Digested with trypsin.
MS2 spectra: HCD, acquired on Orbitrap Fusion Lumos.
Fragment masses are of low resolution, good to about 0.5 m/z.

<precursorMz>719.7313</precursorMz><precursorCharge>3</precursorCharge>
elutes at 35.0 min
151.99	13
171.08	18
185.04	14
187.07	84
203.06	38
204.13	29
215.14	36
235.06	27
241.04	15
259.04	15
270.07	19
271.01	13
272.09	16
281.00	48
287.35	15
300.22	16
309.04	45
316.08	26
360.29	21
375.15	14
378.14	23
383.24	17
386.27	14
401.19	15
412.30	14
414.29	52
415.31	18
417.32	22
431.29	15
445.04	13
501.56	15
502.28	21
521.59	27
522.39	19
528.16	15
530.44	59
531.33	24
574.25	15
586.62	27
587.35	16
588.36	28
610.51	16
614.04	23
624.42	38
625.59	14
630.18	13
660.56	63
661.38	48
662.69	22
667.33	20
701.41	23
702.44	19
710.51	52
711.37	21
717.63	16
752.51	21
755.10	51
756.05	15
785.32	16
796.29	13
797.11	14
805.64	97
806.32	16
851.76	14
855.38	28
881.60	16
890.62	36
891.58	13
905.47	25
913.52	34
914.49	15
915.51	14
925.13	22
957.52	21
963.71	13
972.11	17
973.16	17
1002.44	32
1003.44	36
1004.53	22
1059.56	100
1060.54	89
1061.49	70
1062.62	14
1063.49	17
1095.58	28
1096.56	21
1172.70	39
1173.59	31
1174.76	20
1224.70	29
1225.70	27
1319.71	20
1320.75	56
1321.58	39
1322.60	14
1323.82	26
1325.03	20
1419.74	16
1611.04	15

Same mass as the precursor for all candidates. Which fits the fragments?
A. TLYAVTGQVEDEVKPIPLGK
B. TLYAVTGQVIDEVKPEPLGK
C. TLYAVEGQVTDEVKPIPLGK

A (TLYAVTGQVEDEVKPIPLGK). The number of matched b and y ions is 17 for A, 13 for B and 13 for C.

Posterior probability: 0.99
What each peak is: y(4) 414.29; y(6) 624.42; y(7) 752.51; y(8) 851.76; y(10) 1095.58; y(11) 1224.70; y(12) 1323.82; y(12)^2 662.69; y(14)^2 755.10; y(15)^2 805.64; y(16)^2 855.38; y(17)^2 890.62; y(18)^2 972.11; b(2) 215.14; b(3) 378.14; y(3)-17 300.22; b(4)-18 431.29; a(2) 187.07; y(4)+i 415.31; y(6)+i 625.59; y(10)+i 1096.56; y(11)+i 1225.70